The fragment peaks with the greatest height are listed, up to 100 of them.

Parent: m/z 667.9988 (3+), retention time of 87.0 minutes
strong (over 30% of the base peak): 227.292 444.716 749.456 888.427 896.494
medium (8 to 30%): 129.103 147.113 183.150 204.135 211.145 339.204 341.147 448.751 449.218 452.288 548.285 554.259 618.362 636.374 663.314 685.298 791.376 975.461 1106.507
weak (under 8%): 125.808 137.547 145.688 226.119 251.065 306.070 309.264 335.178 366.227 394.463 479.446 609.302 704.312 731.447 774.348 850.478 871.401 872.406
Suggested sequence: LPLGAPSLM(ox)MSPQDVNMGK (confidence 98%)
Modifications: oxidation on M9 | Error: +0.6 ppm | Share of listed intensity explained: 79%
Identified fragments: 129.10 y_1-H2O, 147.11 y_1, 183.15 a_2, 204.14 y_2, 211.15 b_2, 226.12 int. PQ, 335.18 y_3, 339.20 int. PLGA, 341.15 int. PQD, 444.72 y_8(2+), 449.22 y_4, 452.29 b_5, 548.29 y_5, 554.26 int. PQDVN, 618.36 b_7-H2O, 636.37 b_7, 663.31 y_6, 685.30 int. PQDVNM, 731.45 b_8-H2O, 749.46 b_8, 774.35 y_7-NH3, 791.38 y_7, 871.40 y_8-NH3, 888.43 y_8, 896.49 b_9, 975.46 y_9, 1106.51 y_10

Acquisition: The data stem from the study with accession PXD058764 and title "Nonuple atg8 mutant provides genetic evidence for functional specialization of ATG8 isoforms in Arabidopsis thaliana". Organism(s): Arabidopsis thaliana. Conditions of this sample: strain: Col-0; material: seedlings, 7-day-old; extract: streptavidin pull-down of biotinylated proteins, on-bead trypsin digest. The digestion used trypsin. Tandem mass spectra were obtained on Orbitrap Exploris 480 by means of HCD fragmentation.